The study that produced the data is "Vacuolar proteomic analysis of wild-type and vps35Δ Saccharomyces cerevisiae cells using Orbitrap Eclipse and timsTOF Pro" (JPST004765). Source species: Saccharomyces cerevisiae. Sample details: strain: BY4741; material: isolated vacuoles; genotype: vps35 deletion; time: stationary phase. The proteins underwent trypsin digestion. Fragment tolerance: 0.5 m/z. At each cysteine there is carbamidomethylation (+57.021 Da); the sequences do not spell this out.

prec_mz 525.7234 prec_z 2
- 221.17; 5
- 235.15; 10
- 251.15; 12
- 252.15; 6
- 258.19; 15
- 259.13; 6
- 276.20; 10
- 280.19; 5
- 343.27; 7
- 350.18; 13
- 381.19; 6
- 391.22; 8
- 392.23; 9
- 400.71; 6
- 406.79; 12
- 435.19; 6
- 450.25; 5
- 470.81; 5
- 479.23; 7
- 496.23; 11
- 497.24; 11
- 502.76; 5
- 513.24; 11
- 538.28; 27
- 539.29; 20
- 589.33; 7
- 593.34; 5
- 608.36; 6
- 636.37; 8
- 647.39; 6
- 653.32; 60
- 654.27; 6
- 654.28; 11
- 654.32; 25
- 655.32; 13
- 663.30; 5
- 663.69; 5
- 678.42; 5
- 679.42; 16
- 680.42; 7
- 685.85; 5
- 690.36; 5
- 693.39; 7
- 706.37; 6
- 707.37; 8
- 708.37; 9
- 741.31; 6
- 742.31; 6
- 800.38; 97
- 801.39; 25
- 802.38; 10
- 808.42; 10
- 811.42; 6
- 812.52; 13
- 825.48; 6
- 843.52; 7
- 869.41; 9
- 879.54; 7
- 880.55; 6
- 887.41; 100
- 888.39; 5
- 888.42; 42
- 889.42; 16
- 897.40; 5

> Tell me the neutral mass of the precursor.
A neutral mass of 1049.432 Da follows from (m/z − 1.00728) × 2.

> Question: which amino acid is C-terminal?
K, that is, lysine.

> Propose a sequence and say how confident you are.
YSFDFDEK (confidence 99%)

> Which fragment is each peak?
| m/z | ion |
|---|---|
| 276.20 | y2 |
| 391.22 | y3 |
| 538.28 | y4 |
| 653.32 | y5 |
| 800.38 | y6 |
| 400.71 | y6^2 |
| 887.41 | y7 |
| 251.15 | b2 |
| 513.24 | b4 |
| 258.19 | y2-H2O |
| 636.37 | y5-NH3 |
| 869.41 | y7-H2O |
| 654.27 | y5 iso1 |
| 801.39 | y6 iso1 |
| 888.39 | y7 iso1 |